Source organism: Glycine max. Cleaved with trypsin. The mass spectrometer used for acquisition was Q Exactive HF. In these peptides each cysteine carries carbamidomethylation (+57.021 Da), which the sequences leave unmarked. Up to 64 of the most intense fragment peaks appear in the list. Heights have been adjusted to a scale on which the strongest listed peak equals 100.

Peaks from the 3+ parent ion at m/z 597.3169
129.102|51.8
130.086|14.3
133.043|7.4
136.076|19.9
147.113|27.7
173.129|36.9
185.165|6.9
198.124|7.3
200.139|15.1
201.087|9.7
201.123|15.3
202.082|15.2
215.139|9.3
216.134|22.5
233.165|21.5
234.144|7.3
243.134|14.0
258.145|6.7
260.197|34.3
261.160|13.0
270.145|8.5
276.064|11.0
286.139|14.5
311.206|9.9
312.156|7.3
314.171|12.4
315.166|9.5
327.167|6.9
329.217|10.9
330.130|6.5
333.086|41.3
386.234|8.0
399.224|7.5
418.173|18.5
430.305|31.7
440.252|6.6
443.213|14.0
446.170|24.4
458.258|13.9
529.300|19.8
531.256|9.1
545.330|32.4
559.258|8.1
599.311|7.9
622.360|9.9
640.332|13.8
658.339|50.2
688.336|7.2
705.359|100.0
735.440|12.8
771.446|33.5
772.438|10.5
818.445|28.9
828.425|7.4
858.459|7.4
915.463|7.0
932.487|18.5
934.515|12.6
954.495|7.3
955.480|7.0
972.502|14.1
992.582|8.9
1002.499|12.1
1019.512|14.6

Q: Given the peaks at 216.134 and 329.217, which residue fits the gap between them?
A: The gap comes to 113.083. The residue that fits is leucine or isoleucine (L/I), residue mass 113.084.

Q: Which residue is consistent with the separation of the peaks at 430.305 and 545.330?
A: The distance between the peaks is 115.025, which fits the residue mass of aspartate (D), 115.027.

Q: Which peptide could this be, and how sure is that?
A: SKIEAELSNICDGILK
Conf.: firm

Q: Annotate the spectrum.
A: 129.10 is y1-18, 130.09 is y1-17, 133.04 is imm C(cam), 147.11 is y1, 173.13 is LS-28 internal, 198.12 is b2-18, 201.09 is EA internal, 201.12 is LS internal, 202.08 is SN internal, 215.14 is IE-28 internal, 216.13 is b2, 243.13 is IE internal, 260.20 is y2, 276.06 is CD internal, 286.14 is DGI internal, 311.21 is b3-18, 314.17 is IEA internal, 315.17 is LSN internal, 329.22 is b3, 330.13 is EAE internal, 333.09 is CDG internal, 399.22 is DGIL internal, 430.31 is y4, 440.25 is b4-18, 443.21 is IEAE internal, 446.17 is ICDG internal, 458.26 is b4, 529.30 is b5, 545.33 is y5, 640.33 is b6-18, 658.34 is b6, 688.34 is y6-17, 705.36 is y6, 818.45 is y7, 858.46 is b8, 915.46 is y8-17, 932.49 is y8, 954.50 is b9-18, 955.48 is b9-17, 972.50 is b9, 1002.50 is y9-17, 1019.51 is y9

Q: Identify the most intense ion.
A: The peak at m/z 705.359 is y6: the last 6 residues (CDGILK), charge 1+.